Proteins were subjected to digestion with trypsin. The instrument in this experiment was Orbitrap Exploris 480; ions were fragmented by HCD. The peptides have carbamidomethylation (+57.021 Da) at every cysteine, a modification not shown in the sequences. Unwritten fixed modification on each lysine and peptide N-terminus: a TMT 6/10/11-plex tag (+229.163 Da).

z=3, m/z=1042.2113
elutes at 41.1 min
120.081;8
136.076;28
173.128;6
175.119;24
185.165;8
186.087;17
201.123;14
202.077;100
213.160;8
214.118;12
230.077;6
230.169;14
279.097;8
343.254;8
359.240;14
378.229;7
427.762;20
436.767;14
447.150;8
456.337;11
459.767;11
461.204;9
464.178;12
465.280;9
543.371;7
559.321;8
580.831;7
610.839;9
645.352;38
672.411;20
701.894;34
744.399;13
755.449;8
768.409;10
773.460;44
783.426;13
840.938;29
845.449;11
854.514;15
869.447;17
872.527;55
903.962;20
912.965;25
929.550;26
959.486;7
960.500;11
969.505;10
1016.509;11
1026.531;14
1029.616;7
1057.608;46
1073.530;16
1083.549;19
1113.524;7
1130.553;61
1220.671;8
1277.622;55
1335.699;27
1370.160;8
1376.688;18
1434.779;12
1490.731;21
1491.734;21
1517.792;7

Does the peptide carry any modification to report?
Modifications to report: none.

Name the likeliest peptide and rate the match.
ILSETVGQYDVTVNVFGGGNTGQAEAIR (prob. 0.99)

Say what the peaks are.
120.081 [imm. F], 136.076 [imm. Y], 173.128 [LS-CO internal], 175.119 [y1], 186.087 [GQ internal], 201.123 [LS internal], 214.118 [VN internal], 230.169 [whole tag], 279.097 [YD internal], 343.254 [b1], 359.240 [y3], 456.337 [b2], 464.178 [GQYD internal], 543.371 [b3], 559.321 [y5], 672.411 [b4], 744.399 [y7], 755.449 [b5-H2O], 773.460 [b5], 845.449 [y8], 854.514 [b6-H2O], 872.527 [b6], 929.550 [b7], 959.486 [y9], 1016.509 [y10], 1029.616 [a8], 1057.608 [b8], 1073.530 [y11], 1113.524 [y12-NH3], 1130.553 [y12], 1220.671 [b9], 1277.622 [y13], 1335.699 [b10], 1376.688 [y14], 1434.779 [b11], 1490.731 [y15], 1491.734 [y15 13C], 1517.792 [b12-H2O]

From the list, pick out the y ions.
y1, y3, y5, y7, y8, y9, y10, y11, y12, y13, y14 and y15.